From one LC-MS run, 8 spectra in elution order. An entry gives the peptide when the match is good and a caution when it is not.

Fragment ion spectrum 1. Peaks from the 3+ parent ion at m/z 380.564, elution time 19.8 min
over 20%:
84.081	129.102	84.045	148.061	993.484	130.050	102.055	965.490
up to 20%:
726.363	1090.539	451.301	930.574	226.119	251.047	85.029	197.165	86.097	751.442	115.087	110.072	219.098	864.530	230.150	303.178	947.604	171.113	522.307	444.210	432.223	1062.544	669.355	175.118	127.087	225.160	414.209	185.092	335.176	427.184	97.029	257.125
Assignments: 148.061 [y1], 219.098 [y2], 444.210 [y4], 669.355 [y6], 130.050 [y1-H2O], 427.184 [y4-NH3], 225.160 [b2-NH3], 84.045 [imm E-H2O], 84.081 [imm K-NH3], 86.097 [imm L/I], 102.055 [imm E]
Possible sequences:
* KLTKPKPQAE: 0.90
PTMs: none; Protein: Pleiotrophin (PTN, P21246); Precursor neutral mass: 1138.670 Da

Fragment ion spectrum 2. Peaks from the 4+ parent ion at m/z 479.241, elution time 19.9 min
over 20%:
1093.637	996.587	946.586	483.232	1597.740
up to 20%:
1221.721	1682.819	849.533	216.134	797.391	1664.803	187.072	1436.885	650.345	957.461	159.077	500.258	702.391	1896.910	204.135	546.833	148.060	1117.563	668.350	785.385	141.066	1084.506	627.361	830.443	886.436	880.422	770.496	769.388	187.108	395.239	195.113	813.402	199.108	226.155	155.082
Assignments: 204.135 [y2], 702.391 [y7], 830.443 [y8], 1117.563 [y11], 155.082 [b2], 483.232 [b5], 668.350 [b7], 797.391 [b8], 1084.506 [b11], 1597.740 [b16], 187.108 [y2-NH3], 627.361 [y6-H2O], 650.345 [b7-H2O]
Possible sequences:
* GPRGDKGETGEQGDRGIKG: 0.90
PTMs: none; Protein: Collagen alpha-1(I) chain (COL1A1, P02452); Precursor neutral mass: 1912.935 Da

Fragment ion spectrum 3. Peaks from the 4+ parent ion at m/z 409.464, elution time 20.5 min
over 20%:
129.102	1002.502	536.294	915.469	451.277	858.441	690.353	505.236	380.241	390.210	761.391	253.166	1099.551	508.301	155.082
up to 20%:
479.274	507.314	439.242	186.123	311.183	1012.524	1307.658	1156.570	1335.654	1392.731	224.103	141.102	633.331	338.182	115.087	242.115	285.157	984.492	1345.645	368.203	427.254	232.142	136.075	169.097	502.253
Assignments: 390.210 [y4], 505.236 [y5], 633.331 [y6], 690.353 [y7], 761.391 [y8], 858.441 [y9], 915.469 [y10], 1099.551 [y12], 1156.570 [y13], 311.183 [b3], 479.274 [b5], 536.294 [b6], 984.492 [b12-H2O], 451.277 [a5], 508.301 [a6], 141.102 [int(PA-CO)], 155.082 [int(GP)], 169.097 [int(PA)], 186.123 [int(GK)], 224.103 [int(GPS-H2O)], 242.115 [int(GPS)]
Possible sequences:
* PRGPAGPSGPAGKDGRTG: 0.99
PTMs: none; Protein: Collagen alpha-2(I) chain (COL1A2, P08123); Precursor neutral mass: 1633.827 Da

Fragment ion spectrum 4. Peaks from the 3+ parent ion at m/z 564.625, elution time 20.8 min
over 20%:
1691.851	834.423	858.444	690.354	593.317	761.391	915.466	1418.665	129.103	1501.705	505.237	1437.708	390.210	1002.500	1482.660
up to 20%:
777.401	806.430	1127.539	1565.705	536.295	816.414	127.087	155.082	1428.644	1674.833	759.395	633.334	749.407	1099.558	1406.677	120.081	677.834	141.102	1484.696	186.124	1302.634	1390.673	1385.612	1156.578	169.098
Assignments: 390.210 [y4], 505.237 [y5], 633.334 [y6], 690.354 [y7], 761.391 [y8], 858.444 [y9], 915.466 [y10], 1099.558 [y12], 1156.578 [y13], 155.082 [b2], 536.295 [b6], 593.317 [b7], 777.401 [b9], 834.423 [b10], 759.395 [b9-H2O], 816.414 [b10-H2O], 127.087 [a2], 749.407 [a9], 806.430 [a10], 1691.851 [prec], 141.102 [int(PA-CO)], 169.098 [int(PA)], 186.124 [int(GK)]
Possible sequences:
* GPRGPAGPSGPAGKDGRTG: 0.99
PTMs: none; Protein: Collagen alpha-2(I) chain (COL1A2, P08123); Precursor neutral mass: 1690.853 Da

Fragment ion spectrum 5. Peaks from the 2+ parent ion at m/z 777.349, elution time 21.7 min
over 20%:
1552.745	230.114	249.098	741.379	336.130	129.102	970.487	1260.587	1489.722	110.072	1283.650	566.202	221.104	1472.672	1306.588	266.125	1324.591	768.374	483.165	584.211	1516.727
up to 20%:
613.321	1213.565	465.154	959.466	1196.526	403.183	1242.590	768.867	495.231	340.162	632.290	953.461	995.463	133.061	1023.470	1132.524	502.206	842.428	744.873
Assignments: 133.061 [y1], 230.114 [y2], 495.231 [y4], 632.290 [y5], 970.487 [y8], 249.098 [b2], 336.130 [b3], 483.165 [b4], 584.211 [b5], 1196.526 [b10], 1324.591 [b11], 340.162 [y3-H2O], 953.461 [y8-NH3], 465.154 [b4-H2O], 566.202 [b5-H2O], 995.463 [b9-CH4SO], 1132.524 [b10-CH4SO], 1260.587 [b11-CH4SO], 221.104 [a2], 266.125 [int(QH)], 403.183 [int(QHH)], 613.321 [int(PIQHH)], 741.379 [int(PIQHHQ)], 110.072 [imm H]
Possible sequences:
* (pyro)-QHSM(ox)TPIQHHQPN: 0.99
PTMs: cyclisation to pyroglutamate on the N-terminus and oxidation on M4; Protein: Amelogenin, X isoform (AMELX, Q99217); Precursor neutral mass: 1552.683 Da

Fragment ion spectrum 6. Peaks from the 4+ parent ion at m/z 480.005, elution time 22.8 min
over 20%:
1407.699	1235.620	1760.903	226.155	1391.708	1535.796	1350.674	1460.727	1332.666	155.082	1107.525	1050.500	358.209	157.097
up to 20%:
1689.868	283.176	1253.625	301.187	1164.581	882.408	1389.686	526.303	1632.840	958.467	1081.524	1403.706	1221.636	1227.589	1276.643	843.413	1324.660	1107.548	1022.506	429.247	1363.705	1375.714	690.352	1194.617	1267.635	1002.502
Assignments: 690.352 [y7], 1324.660 [y15], 155.082 [b2], 1002.502 [b12], 1081.524 [y12-H2O]
Possible sequences:
* GPAGPRGPAGPSGPAGKDGRTG: 0.60
Precursor neutral mass: 1915.991 Da

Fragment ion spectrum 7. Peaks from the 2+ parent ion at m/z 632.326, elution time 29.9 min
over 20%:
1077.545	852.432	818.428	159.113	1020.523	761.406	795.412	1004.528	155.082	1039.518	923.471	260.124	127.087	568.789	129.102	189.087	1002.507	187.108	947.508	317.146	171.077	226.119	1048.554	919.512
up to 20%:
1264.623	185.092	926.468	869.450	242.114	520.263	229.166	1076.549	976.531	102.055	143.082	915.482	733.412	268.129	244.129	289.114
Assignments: 260.124 [y3], 317.146 [y4], 795.412 [y9], 852.432 [y10], 923.471 [y11], 1020.523 [y12], 1077.545 [y13], 187.108 [b2], 244.129 [b3], 947.508 [b11], 1004.528 [b12], 242.114 [y3-H2O], 1002.507 [y12-H2O], 226.119 [b3-H2O], 761.406 [b9-H2O], 159.113 [a2], 919.512 [a11], 976.531 [a12], 127.087 [int(GP-CO)], 155.082 [int(GP)], 185.092 [int(PS)]
Possible sequences:
* SVGPAGPRGPAGPSG: 0.99
PTMs: none; Protein: Collagen alpha-2(I) chain (COL1A2, P08123); Precursor neutral mass: 1262.637 Da

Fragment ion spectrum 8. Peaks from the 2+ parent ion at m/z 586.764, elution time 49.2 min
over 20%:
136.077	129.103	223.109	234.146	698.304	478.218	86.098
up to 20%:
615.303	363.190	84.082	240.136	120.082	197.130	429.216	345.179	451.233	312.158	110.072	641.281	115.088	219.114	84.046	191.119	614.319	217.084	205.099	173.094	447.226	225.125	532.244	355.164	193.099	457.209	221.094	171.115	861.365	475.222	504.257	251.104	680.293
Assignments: 234.146 [y2], 363.190 [y3], 478.218 [y4], 641.281 [y5], 698.304 [y6], 861.365 [y7], 225.125 [b2], 312.158 [b3], 475.222 [b4], 532.244 [b5], 345.179 [y3-H2O], 680.293 [y6-H2O], 457.209 [b4-H2O], 84.046 [a1], 197.130 [a2], 447.226 [a4], 193.099 [int(YG-CO)], 221.094 [int(YG)], 223.109 [int(SY-CO)], 251.104 [int(SY)], 84.082 [imm K-NH3], 86.098 [imm L/I], 136.077 [imm Y]
Possible sequences:
* (pyro)-QLSYGYDEKS: 0.90
PTMs: cyclisation to pyroglutamate on the N-terminus; Protein: Collagen alpha-1(I) chain (COL1A1, P02452); Precursor neutral mass: 1171.513 Da

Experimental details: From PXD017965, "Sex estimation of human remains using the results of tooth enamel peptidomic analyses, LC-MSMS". Material from Homo sapiens was analysed. The study tests whether LC-MS/MS peptidomics of tooth enamel can estimate the sex of human remains by detecting X- and Y-chromosome amelogenin peptides. Teeth from 23 individuals of different archaeological age, preservation state and tooth generation (deciduous and permanent) were acid-etched and analysed. Two teeth were etched three times in succession; the others were etched once. Sample details: material: tooth enamel (archaeological remains). Digestion protocol: none (no protease). Measured on Q Exactive.